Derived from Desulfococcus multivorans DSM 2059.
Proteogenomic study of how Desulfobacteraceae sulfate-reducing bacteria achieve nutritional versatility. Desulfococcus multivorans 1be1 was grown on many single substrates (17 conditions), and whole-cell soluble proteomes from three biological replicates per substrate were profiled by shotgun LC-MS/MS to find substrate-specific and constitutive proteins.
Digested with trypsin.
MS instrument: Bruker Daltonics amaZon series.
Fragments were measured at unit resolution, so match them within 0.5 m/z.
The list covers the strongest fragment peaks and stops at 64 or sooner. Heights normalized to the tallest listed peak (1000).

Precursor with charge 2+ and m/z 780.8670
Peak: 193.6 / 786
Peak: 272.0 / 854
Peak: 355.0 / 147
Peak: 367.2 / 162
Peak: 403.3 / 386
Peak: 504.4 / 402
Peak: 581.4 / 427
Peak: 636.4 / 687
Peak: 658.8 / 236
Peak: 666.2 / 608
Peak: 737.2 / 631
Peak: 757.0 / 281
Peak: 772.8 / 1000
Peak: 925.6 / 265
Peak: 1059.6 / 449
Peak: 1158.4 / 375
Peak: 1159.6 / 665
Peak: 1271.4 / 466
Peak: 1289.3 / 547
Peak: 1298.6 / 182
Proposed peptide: MIYDIEYETMPR, probability 90%
Formula: C69H105N15O22S2 | Calculated mass: 1559.7000 Da | Bond coverage: 5 of 11 | Protein match: Phenylacetate-coenzyme A ligase (dsmv_0919, S7VJZ9) | Taxon: Desulfococcus multivorans | Neutral mass: 1559.719 Da | Residues the ladder does not order: M1-I2, Y3-I5, E6-E8, P11-R12
Fragment matches:
y2 272.0
y3 403.3
y4 504.4
b5 636.4
y10²⁺ 658.8
prec-NH3²⁺ 772.8
y7 925.6
b9 1158.4
y10-H2O 1298.6